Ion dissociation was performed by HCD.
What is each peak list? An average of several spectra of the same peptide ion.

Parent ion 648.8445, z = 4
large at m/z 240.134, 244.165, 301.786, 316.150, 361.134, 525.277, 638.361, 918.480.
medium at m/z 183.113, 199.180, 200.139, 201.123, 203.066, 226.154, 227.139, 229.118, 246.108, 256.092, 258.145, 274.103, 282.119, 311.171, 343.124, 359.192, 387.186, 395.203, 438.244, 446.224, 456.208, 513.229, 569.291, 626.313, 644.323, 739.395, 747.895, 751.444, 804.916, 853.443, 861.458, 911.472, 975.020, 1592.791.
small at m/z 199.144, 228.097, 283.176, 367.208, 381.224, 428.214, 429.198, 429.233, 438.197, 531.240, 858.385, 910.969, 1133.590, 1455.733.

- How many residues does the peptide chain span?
  It contains 24 residues.

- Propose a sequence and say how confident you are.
  GLSASDLINLNADRLQC[+57.0215]LLSGHPK
Probability: 99%

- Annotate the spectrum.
  183.113 (int LS-H2O); 201.123 (int LS); 203.066 (int SD); 226.154 (y2-H2O); 227.139 (y2-NH3); 228.097 (int SAS-H2O); 229.118 (int DL); 240.134 (b3-H2O); 244.165 (y2); 246.108 (int SAS); 256.092 (int ASD-H2O); 258.145 (b3); 274.103 (int ASD); 282.119 (int SGH); 311.171 (b4-H2O); 316.150 (int SDL); 359.192 (int LSAS); 361.134 (int SASD); 381.224 (y3); 387.186 (int ASDL); 395.203 (int LSGH); 429.233 (int SDLI); 438.244 (y4); 513.229 (b6-H2O); 525.277 (y5); 531.240 (b6); 626.313 (b7-H2O); 638.361 (y6); 644.323 (b7); 739.395 (b8-H2O); 747.895 (y13(2+)); 751.444 (y7); 804.916 (y14(2+)); 853.443 (b9-H2O); 861.458 (y15(2+)); 911.472 (y8); 918.480 (y16(2+)); 975.020 (y17(2+))